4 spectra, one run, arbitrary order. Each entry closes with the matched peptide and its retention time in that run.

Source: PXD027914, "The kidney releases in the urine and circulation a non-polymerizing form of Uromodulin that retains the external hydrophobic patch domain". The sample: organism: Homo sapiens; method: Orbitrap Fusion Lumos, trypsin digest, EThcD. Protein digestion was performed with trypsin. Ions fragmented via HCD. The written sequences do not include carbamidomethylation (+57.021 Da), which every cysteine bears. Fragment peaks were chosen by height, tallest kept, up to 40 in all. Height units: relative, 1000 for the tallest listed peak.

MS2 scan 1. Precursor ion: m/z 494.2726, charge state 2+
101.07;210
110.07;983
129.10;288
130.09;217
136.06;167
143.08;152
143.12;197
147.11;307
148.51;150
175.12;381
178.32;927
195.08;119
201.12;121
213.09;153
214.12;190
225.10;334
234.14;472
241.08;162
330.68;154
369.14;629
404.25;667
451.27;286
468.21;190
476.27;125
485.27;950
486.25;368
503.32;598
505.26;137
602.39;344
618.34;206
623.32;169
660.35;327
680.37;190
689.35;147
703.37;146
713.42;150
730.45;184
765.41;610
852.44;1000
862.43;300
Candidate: QEQVVGLSK
Assignment confidence: probable, 90%
Close rivals: none found
Ion assignments: 147.11 = y1 | 234.14 = y2 | 404.25 = y4 | 503.32 = y5 | 602.39 = y6 | 730.45 = y7 | 129.10 = y1-H2O | 130.09 = y1-NH3 | 713.42 = y7-NH3 | 241.08 = b2-NH3 | 369.14 = b3-NH3 | 468.21 = b4-NH3 | 623.32 = b6-H2O | 101.07 = a1 | 485.27 = p-H2O 2+
tR = 22.5 min

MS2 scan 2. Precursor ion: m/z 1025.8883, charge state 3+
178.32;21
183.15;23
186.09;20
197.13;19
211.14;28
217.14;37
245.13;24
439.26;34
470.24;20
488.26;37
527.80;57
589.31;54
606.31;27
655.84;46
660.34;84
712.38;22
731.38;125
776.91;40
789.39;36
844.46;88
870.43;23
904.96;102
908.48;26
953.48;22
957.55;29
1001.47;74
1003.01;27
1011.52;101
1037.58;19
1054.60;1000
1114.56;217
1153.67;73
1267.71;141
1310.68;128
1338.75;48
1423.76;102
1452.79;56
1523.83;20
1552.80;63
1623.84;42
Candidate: MIATSERPDIPVIEANANVPLLAATGNAAR
Assignment confidence: probable, 90%
Close rivals: none found
Ion assignments: 488.26 = y5 | 589.31 = y6 | 660.34 = y7 | 731.38 = y8 | 844.46 = y9 | 957.55 = y10 | 1054.60 = y11 | 527.80 = y11 2+ | 1153.67 = y12 | 1267.71 = y13 | 1338.75 = y14 | 1452.79 = y15 | 1523.83 = y16 | 245.13 = b2 | 789.39 = b7 | 1001.47 = b9 | 1114.56 = b10 | 606.31 = b11 2+ | 1310.68 = b12 | 655.84 = b12 2+ | 1423.76 = b13 | 712.38 = b13 2+ | 1552.80 = b14 | 776.91 = b14 2+ | 1623.84 = b15 | 904.96 = b17 2+ | 1011.52 = b19 2+ | 1037.58 = y11-NH3 | 953.48 = b18-NH3 2+ | 1003.01 = b19-NH3 2+ | 217.14 = a2 | 183.15 = int(IP-CO) | 186.09 = int(AN) | 197.13 = int(PV) | 211.14 = int(IP) | 439.26 = int(PVIE) | 470.24 = int(SERP)
tR = 128.4 min

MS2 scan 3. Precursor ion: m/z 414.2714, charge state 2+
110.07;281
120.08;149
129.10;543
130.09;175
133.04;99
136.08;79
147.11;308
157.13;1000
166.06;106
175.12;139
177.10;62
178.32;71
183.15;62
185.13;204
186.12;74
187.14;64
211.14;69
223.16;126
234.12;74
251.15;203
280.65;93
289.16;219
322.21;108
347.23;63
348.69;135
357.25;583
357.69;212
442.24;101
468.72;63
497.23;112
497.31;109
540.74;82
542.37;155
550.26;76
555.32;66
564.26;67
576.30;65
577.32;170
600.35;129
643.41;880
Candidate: AITGKPIK
Assignment confidence: probable, 95%
Close rivals: none found
Ion assignments: 147.11 = y1 | 357.25 = y3 | 542.37 = y5 | 643.41 = y6 | 322.21 = y6 2+ | 185.13 = b2 | 129.10 = y1-H2O | 130.09 = y1-NH3 | 157.13 = a2 | 183.15 = int(PI-CO) | 186.12 = int(GK) | 211.14 = int(PI)
tR = 7.5 min

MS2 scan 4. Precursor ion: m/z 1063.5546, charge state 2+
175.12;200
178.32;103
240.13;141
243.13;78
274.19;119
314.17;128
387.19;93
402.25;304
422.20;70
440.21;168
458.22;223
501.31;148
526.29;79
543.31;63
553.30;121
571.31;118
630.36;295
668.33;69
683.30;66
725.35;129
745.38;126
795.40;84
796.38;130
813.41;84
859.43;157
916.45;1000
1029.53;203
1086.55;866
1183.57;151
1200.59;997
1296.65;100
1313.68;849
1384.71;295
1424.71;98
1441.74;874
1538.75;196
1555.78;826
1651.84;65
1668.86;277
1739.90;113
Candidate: GSLEALNGALNGLGNDEVQVR
Assignment confidence: probable, 90%
Close rivals: none found
Ion assignments: 175.12 = y1 | 274.19 = y2 | 402.25 = y3 | 501.31 = y4 | 630.36 = y5 | 745.38 = y6 | 859.43 = y7 | 916.45 = y8 | 1029.53 = y9 | 1086.55 = y10 | 1200.59 = y11 | 1313.68 = y12 | 1384.71 = y13 | 1441.74 = y14 | 1555.78 = y15 | 1668.86 = y16 | 1739.90 = y17 | 387.19 = b4 | 458.22 = b5 | 571.31 = b6 | 813.41 = b9 | 1183.57 = y11-NH3 | 1296.65 = y12-NH3 | 1424.71 = y14-NH3 | 1538.75 = y15-NH3 | 1651.84 = y16-NH3 | 240.13 = b3-H2O | 440.21 = b5-H2O | 553.30 = b6-H2O | 668.33 = b7-NH3 | 725.35 = b8-NH3 | 795.40 = b9-H2O | 796.38 = b9-NH3 | 543.31 = a6 | 243.13 = int(LE) | 314.17 = int(LEA)
tR = 116.2 min